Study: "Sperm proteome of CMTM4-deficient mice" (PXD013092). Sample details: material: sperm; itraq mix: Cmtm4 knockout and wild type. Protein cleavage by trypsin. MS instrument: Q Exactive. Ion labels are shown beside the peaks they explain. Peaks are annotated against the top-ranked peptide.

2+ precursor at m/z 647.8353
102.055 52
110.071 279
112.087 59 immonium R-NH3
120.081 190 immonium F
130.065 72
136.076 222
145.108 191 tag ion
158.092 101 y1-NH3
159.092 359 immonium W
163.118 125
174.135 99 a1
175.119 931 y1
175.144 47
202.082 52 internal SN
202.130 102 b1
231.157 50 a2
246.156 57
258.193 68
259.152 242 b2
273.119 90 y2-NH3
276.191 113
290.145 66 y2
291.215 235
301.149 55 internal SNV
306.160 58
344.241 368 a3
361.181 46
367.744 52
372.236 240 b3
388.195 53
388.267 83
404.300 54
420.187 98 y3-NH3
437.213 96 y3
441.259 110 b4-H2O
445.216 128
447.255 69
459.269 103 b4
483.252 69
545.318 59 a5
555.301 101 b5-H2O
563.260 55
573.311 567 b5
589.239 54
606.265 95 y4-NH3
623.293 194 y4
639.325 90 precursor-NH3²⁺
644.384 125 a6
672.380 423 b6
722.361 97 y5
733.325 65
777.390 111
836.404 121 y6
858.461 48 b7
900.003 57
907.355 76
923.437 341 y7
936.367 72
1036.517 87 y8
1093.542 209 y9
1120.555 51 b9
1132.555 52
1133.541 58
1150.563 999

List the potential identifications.
1) [+144.1021]-GGLSNVWFDR (firm)

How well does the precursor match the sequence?
A theoretical m/z of 647.8367 puts the error at -2.1 ppm.

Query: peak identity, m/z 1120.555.
m/z 1120.555 = b9; the first 9 residues (GGLSNVWFD), charge 1+.

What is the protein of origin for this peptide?
Lysophospholipase-like protein 1 (Lyplal1, Q3UFF7), residues 72 to 81.

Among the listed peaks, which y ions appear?
y1, y2, y3, y4, y5, y6, y7, y8 and y9.